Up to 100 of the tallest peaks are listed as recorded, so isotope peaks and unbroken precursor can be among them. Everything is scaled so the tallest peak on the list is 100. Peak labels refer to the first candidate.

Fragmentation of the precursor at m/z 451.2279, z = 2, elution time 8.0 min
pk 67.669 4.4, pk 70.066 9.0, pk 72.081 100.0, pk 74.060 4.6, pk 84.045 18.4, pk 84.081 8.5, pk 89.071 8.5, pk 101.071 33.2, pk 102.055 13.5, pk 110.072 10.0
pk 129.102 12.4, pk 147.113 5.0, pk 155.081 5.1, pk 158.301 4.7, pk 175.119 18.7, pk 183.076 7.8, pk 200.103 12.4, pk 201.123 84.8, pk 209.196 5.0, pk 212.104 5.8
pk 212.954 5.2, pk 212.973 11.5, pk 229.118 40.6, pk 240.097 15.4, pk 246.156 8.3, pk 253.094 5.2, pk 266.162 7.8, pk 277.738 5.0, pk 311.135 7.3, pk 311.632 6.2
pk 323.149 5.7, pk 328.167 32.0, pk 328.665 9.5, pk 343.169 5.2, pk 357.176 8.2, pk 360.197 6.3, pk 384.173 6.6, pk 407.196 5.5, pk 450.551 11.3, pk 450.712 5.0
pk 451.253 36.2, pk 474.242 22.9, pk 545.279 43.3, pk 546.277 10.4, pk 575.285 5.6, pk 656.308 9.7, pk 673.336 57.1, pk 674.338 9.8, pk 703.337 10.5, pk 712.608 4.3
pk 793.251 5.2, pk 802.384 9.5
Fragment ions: 72.081 (imm. V), 201.123 (a2), 673.336 (y6), 545.279 (y5), 229.118 (b2), 101.071 (imm. Q), 474.242 (y4), 175.119 (y1), 84.045 (imm. E-H2O), 102.055 (imm. E), 200.103 (internal QA), 546.277 (y5+i), 674.338 (y6+i), 802.384 (y7), 246.156 (y2), 357.176 (b3), 360.197 (y3), 343.169 (y3-NH3)
Best match: VEQANNAR
Confidence: confident
Elemental formula: C35H60N14O14
Intensity explained: 62%
Species: Bos taurus
Neutral mass: 900.441 Da
Order not shown by the fragments: none

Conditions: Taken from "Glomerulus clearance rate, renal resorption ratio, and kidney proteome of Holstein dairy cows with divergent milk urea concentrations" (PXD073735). The sample is from Bos taurus. Sample details: strain: German Holstein; material: kidney cortex and medulla; medium: total mixed ration, 15% crude protein. Peptides were produced with trypsin as the protease. The instrument was Q Exactive HF.